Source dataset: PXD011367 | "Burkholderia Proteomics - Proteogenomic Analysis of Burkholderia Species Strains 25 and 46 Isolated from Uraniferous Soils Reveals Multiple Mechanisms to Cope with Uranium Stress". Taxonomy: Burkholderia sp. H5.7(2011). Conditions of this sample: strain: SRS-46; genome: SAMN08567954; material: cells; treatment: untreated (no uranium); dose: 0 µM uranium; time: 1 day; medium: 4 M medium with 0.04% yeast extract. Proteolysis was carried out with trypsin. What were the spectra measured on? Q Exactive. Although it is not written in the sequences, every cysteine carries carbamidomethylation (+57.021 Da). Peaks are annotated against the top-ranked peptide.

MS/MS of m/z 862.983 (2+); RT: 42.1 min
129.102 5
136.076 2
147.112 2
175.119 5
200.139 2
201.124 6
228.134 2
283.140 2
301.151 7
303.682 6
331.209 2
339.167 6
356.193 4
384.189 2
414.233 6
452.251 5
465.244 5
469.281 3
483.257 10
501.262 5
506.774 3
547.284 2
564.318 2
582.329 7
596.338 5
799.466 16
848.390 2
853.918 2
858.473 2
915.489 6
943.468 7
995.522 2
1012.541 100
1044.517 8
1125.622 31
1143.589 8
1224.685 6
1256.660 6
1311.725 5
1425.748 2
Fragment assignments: y1 +R 175.12 | y3 +GV 331.21 | y5 +SE 547.28 | y8 +PTL 858.47 | y9 +G 915.49 | y10 +P 1012.54 | y10^2 506.77 | y11 +L 1125.62 | y12 +V 1224.69 | y13 +S 1311.73 | y14 +N 1425.75 | b2 +VT 201.12 | b4 +VN 414.23 | b5 +S 501.26 | y10-NH3 995.52 | b5-H2O 483.26 | b6-H2O 582.33 | int(VNS-H2O) 283.14 | int(VNS) 301.15
Best hit: VTVNSVLPGPTLSEGVR (high, 99%)
Modified residues: none; Share of listed intensity explained: 67%
Likely also present: QVQLLVTPSDEASLPK (2+), giving y1 147.11 | b2 228.13 | b3 356.19 | y9 943.47 | y10 1044.52 | y11 1143.59